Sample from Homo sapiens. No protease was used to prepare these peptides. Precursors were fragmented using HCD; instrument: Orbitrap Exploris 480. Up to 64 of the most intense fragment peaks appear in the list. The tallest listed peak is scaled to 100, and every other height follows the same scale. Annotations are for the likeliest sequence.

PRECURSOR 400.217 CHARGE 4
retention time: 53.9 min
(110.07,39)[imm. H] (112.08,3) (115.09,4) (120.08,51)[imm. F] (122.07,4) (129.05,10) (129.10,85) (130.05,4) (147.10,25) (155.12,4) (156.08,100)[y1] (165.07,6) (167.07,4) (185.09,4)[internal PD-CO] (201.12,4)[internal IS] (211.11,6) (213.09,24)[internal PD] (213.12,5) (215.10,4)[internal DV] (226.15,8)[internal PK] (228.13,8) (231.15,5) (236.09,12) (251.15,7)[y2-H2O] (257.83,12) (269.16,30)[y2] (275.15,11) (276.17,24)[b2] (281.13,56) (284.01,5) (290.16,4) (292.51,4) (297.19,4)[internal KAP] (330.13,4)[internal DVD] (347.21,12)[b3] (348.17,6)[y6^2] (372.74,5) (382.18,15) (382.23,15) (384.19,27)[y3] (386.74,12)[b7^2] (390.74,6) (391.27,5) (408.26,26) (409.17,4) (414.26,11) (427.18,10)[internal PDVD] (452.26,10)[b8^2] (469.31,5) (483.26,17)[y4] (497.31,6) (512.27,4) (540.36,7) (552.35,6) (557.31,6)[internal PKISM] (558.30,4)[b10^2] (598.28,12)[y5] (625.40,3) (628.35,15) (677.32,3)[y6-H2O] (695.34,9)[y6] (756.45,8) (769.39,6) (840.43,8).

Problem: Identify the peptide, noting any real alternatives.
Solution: FKAPKISMPDVDLH (99%)

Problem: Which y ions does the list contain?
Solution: y1, y2, y3, y4, y5 and y6.

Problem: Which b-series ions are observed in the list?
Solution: b2, b3, b7, b8 and b10.